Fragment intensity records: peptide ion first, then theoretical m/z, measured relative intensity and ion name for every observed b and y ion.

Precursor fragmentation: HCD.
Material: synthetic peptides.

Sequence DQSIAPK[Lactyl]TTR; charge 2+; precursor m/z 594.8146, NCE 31
175.119 28 y1
244.093 100 b2
276.167 9 y2
331.125 40 b3
337.695 10 y5 2+
373.214 8 y6 2+
377.214 7 y3
444.209 4 b4
457.235 2 b8 2+
473.272 2 y8 2+
515.246 4 b5
537.301 1 y9 2+
577.330 13 y4
674.383 72 y5
745.420 81 y6
858.504 14 y7
913.463 1 b8
945.536 30 y8

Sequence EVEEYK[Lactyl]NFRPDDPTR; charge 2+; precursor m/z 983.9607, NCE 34
175.119 20 y1
229.118 3 b2
358.161 3 b3
373.219 100 y3
487.203 2 b4
488.246 12 y4
700.326 7 y6
740.863 3 y11 2+
805.384 4 y12 2+
919.439 3 y14 2+
1111.494 1 b8
1267.595 4 b9
1479.675 19 b11
1594.702 45 b12

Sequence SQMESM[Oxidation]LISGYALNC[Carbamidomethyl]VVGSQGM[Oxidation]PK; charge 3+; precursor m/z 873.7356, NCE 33
147.113 22 y1
216.098 50 b2
244.166 84 y2
347.138 11 b3
391.201 9 y3
410.205 4 y8 2+
448.222 23 y4
476.181 11 b4
576.281 11 y5
663.313 19 y6
710.248 11 b6
720.334 100 y7
798.879 3 y15 2+
819.403 100 y8
823.332 19 b7
918.471 35 y9
936.417 17 b8
1080.470 17 b10
1243.533 9 b11
1427.655 5 b13

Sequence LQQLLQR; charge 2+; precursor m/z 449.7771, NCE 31
175.119 25 y1
242.150 34 b2
265.176 1 y4 2+
303.178 15 y2
329.206 1 y5 2+
370.208 9 b3
393.235 1 y6 2+
416.262 22 y3
483.293 2 b4
529.346 26 y4
596.377 1 b5
657.404 100 y5
785.463 9 y6

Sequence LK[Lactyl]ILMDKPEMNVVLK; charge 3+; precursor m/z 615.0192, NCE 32
147.113 35 y1
260.197 33 y2
314.207 100 b2
359.265 11 y3
393.725 1 b6 2+
427.292 38 b3
458.334 2 y4
465.260 16 y8 2+
529.307 17 y9 2+
540.376 5 b4
572.377 7 y5
586.821 6 y10 2+
652.341 16 y11 2+
671.416 1 b5
693.362 4 b11 2+
703.417 11 y6
708.883 22 y12 2+
742.896 2 b12 2+
765.425 39 y13 2+
792.430 1 b13 2+
832.460 5 y7
865.483 14 y14 2+
914.538 1 b7
929.512 64 y8
1057.607 2 y9
1172.634 11 y10
1271.674 5 b10
1303.675 7 y11
1385.717 1 b11
1416.759 2 y12
1583.854 1 b13

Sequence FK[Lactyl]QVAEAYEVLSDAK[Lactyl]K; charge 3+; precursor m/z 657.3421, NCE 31
147.113 40 y1
267.150 1 y4 2+
288.163 2 b4 2+
323.682 4 b5 2+
347.229 26 y2
348.192 43 b2
388.203 14 b6 2+
416.742 12 y7 2+
418.266 23 y3
423.721 17 b7 2+
476.250 30 b3
505.253 11 b8 2+
533.293 25 y4
562.795 1 y9 2+
569.774 8 b9 2+
575.319 18 b4
598.314 1 y10 2+
620.325 100 y5
646.356 25 b5
733.409 76 y6
775.398 34 b6
811.917 2 y14 2+
832.477 48 y7
846.436 74 b7
961.520 27 y8
1009.499 8 b8
1124.583 9 y9
1138.542 7 b9
1195.620 3 y10

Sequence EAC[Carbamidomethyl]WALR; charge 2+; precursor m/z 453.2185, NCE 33
175.119 53 y1
201.087 5 b2
273.163 1 y4 2+
288.203 30 y2
353.179 6 y5 2+
359.240 91 y3
361.118 5 b3
545.319 100 y4
705.350 47 y5
776.387 9 y6

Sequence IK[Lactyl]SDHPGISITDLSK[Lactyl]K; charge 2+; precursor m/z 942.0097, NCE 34
147.113 24 y1
314.207 39 b2
347.229 40 y2
401.239 9 b3
434.261 34 y3
516.266 11 b4
547.345 29 y4
615.851 8 y11 2+
653.325 56 b5
662.372 12 y5
668.841 14 b12 2+
725.383 6 b13 2+
763.420 16 y6
885.468 14 y15 2+
920.484 18 b8
963.536 21 y8
1120.600 12 b10
1133.641 19 y10
1230.694 100 y11
1336.674 49 b12
1449.758 14 b13
1536.790 17 b14
1569.812 8 y14

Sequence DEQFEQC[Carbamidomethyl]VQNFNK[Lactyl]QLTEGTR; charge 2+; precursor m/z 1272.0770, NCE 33
175.119 58 y1
245.077 54 b2
276.167 12 y2
333.188 100 y3
373.135 82 b3
462.231 44 y4
520.204 47 b4
563.278 97 y5
649.246 25 b5
676.362 65 y6
777.305 9 b6
804.421 75 y7
1004.537 37 y8
1118.580 91 y9
1265.648 51 y10
1379.691 90 y11
1507.750 92 y12
1606.818 42 y13

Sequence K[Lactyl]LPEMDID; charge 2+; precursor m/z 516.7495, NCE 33
134.045 76 y1
247.129 55 y2
314.207 100 b2
411.260 20 b3
540.303 75 b4
671.343 29 b5
786.370 55 b6

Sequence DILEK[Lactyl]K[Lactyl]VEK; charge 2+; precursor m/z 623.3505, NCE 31
147.113 33 y1
229.118 100 b2
276.155 17 y2
342.202 14 b3
375.224 19 y3
388.232 3 y5 2+
436.242 1 b6 2+
452.753 5 y6 2+
471.245 3 b4
509.295 33 y7 2+
565.837 1 y8 2+
575.340 31 y4
671.361 3 b5
775.456 61 y5
871.477 5 b6
904.499 75 y6
970.546 1 b7
1017.583 86 y7
1099.588 1 b8